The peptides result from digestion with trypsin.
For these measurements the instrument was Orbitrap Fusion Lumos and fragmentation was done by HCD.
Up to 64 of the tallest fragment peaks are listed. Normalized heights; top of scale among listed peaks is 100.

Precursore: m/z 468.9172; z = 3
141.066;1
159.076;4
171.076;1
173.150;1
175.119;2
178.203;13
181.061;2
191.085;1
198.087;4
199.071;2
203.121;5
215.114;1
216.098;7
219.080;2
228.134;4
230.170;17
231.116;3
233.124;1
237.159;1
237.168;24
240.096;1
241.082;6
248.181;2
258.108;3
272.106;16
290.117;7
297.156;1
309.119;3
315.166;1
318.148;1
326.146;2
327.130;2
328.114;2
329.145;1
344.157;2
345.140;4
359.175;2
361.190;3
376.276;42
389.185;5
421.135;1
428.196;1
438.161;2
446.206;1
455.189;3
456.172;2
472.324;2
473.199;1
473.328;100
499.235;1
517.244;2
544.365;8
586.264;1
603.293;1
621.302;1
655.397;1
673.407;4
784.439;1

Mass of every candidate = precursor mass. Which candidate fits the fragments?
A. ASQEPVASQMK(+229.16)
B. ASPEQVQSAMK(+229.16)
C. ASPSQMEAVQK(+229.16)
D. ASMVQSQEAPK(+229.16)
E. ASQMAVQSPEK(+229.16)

ASMVQSQEAPK(+229.16), option D. How many b and y ions match? 2 for A, 2 for B, 2 for C, 9 for D and 2 for E.

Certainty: confident
Matched peaks: 473.328 (y2), 376.276 (y1), 237.168 (y2++), 230.170 (cleaved tag), 272.106 (b3-H2O), 544.365 (y3), 290.117 (b3), 216.098 (int. QS), 389.185 (b4), 203.121 (int. MV-CO), 673.407 (y4), 228.134 (int. VQ), 159.076 (b2), 198.087 (int. QS-H2O), 345.140 (int. SQE), 258.108 (int. QE), 361.190 (a4), 231.116 (int. MV), 327.130 (int. SQE-H2O), 326.146 (int. QSQ-H2O), 517.244 (b5), 359.175 (int. MVQ), 219.080 (int. SM), 344.157 (int. QSQ), 586.264 (b6-H2O), 315.166 (int. VQS), 499.235 (b5-H2O), 655.397 (y4-H2O), 191.085 (int. SM-CO), 318.148 (int. SMV), 784.439 (y5-NH3), 297.156 (int. VQS-H2O), 141.066 (b2-H2O), 446.206 (int. SMVQ), 473.199 (int. QSQE), 240.096 (int. QE-H2O), 329.145 (int. QEA)